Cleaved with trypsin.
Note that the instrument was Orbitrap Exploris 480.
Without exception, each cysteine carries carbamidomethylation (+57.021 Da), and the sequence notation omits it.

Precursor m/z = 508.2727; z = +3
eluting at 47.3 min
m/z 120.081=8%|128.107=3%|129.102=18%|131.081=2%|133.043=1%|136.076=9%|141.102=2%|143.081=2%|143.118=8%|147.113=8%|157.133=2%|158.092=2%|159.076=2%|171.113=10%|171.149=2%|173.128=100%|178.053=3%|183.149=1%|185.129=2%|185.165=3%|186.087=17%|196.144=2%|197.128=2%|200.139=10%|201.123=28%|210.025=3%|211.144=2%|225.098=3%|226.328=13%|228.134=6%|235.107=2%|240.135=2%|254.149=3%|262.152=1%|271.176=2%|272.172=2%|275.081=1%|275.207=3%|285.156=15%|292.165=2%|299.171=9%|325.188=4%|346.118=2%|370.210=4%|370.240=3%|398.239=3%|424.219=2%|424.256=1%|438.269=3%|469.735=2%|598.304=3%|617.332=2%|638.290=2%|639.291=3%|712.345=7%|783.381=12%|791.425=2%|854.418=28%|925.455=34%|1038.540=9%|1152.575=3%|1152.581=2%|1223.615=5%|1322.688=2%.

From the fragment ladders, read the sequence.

With m/z 508.2727 and charge 3+, the precursor has a neutral mass of 1521.796 Da.

Reading the y ions from the C-terminus, with water plus a proton (19.018) as the start:
y1 147.113: +128.095 = K
y2 275.207: +128.094 = K
y3 438.269: +163.062 = Y
y4 598.304: +160.035 = C(+57.02)
y5 712.345: +114.041 = N
y6 783.381: +71.036 = A
y7 854.418: +71.037 = A
y8 925.455: +71.037 = A
y9 1038.540: +113.085 = L/I
y10 1152.581: +114.041 = N
y11 1223.615: +71.034 = A
y12 1322.688: +99.073 = V
The whole peptide (MH+) lies 200.12 above the last y ion, matching possibly L/I + S, or T + V

Sequence with mass gaps: [200.12 Da]VANLAAANCYKK. I and L are not distinguished.

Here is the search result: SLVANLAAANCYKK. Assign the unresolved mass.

The gap of 200.12 is SL, calculated 200.116.
Whole peptide: calculated 1521.797 Da, measured 1521.796.

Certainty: 99%
Ion assignments:
y1	147.113
y2	275.207
y3	438.269
y4	598.304
y5	712.345
y6	783.381
y7	854.418
y8	925.455
y9	1038.540
y10	1152.581
y11	1223.615
y12	1322.688
b2	201.123
y1-H2O	129.102
a2	173.128
int AA	143.081
int VA-CO	143.118
int LA-CO	157.133
int AN-CO	158.092
int VA	171.113
int LA	185.129
int AN	186.087
int NL-CO	200.139
int NL	228.134
int NC	275.081
int VAN	285.156
int YK	292.165
int ANL	299.171
int ANC	346.118
int ANLA	370.210
int LVAN	398.239
imm(C(cam))	133.043
imm(Y)	136.076